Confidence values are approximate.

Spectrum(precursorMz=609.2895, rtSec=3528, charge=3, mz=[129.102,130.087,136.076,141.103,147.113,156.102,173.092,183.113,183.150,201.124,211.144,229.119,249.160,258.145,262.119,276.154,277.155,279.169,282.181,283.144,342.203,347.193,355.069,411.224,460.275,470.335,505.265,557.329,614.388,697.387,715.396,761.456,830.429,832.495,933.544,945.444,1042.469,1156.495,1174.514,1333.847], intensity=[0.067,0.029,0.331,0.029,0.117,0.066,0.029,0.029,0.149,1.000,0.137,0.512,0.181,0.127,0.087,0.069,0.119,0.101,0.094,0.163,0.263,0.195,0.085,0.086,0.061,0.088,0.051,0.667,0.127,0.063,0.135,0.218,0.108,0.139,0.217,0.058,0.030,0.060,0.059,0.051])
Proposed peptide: DILYFNDDDGTPLAEK
Assignment confidence: 99%
Other contenders: n/a
Formula: C81H120N18O30
Theoretical neutral mass: 1824.8418 Da
Matched intensity: 80%
Cleavages seen: 12 of 15
Neutral mass: 1824.847 Da
Residues the ladder does not order: D1-I2, N6-D7, G10-T11
Peaks accounted for: y1-H2O = 129.10; y1-NH3 = 130.09; imm Y = 136.08; y1 = 147.11; internal PL-CO = 183.15; a2 = 201.12; internal PL = 211.14; b2 = 229.12; internal LY-CO = 249.16; y2-H2O = 258.15; internal FN = 262.12; y2 = 276.15; internal LY = 277.16; y5^2 = 279.17; internal PLA = 282.18; b3 = 342.20; y3 = 347.19; internal PLAE = 411.22; y4 = 460.28; b4 = 505.27; y5 = 557.33; y7-H2O = 697.39; y7 = 715.40; y8 = 830.43; y9 = 945.44; y10-H2O = 1042.47; y11-H2O = 1156.50; y11 = 1174.51

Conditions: The sample was sourced from Verticillium dahliae JR2. Sample conditions: strain: JR2; material: vegetative mycelium; medium: potato dextrose medium; time: 72 h growth; extract: GFP-Trap affinity pull-down eluate. Digestion protease: trypsin. MS/MS on Q Exactive HF, fragmentation by HCD.